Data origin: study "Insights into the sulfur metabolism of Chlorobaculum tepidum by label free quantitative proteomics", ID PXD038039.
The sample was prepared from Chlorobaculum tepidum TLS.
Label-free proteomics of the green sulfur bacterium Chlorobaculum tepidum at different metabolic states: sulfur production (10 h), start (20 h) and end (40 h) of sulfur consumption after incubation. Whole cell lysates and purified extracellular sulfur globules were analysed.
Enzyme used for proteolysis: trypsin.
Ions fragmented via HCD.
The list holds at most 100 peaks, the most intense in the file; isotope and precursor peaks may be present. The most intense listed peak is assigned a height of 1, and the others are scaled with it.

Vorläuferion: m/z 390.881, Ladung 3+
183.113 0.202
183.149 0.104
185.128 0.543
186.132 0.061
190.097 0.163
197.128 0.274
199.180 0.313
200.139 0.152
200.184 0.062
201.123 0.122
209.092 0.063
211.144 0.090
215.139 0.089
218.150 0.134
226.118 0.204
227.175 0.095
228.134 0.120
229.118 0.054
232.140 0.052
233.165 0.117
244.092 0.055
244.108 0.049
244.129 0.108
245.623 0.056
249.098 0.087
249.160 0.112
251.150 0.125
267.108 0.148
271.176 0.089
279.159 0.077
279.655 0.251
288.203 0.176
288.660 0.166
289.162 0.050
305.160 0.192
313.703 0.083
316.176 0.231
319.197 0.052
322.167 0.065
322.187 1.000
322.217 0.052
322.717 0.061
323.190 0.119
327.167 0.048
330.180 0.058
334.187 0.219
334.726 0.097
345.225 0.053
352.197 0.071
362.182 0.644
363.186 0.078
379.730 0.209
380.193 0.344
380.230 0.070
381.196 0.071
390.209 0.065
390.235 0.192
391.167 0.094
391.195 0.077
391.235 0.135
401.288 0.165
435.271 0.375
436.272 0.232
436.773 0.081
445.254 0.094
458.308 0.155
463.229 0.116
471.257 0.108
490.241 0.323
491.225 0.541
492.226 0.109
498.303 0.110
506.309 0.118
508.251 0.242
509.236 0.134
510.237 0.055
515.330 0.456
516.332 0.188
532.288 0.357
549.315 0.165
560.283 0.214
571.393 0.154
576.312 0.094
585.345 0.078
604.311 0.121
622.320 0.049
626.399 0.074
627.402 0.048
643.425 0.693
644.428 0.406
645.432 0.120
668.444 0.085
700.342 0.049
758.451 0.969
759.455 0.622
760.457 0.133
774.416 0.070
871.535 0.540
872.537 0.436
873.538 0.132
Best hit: ELHEINLFR (prob. 98%)
PTMs: none; Molecular formula: C53H83N15O15; Calculated mass: 1169.6193 Da; Source protein: DHH family protein (CT1181, Q8KD73); Location: 75-83; Taxon: Chlorobaculum tepidum; Neutral mass: 1169.621 Da; Residues whose order the peaks leave open: E1-H3, F8-R9
Ions assigned: 322.187 is y2 | 362.182 is b3-H2O | 491.225 is b4-H2O | 435.271 is y3 | 532.288 is y4-NH3 | 380.193 is b3 | 436.272 is y3 isotope | 305.160 is y2-NH3 | 549.315 is y4 | 509.236 is b4 | 604.311 is b5-H2O | 323.190 is y2 isotope | 492.226 is b4-H2O isotope | 215.139 is a2 | 363.186 is b3-H2O isotope | 352.197 is a3 | 381.196 is b3 isotope | 774.416 is y6-NH3 | 510.237 is b4 isotope | 622.320 is b5
Looks chimeric with: IAIIDKNILR, charge 3, m/z 390.25; its peaks: 185.128 is b2 | 288.203 is y2 | 401.288 is y3 | 515.330 is y4 | 643.425 is y5 | 758.451 is y6 | 871.535 is y7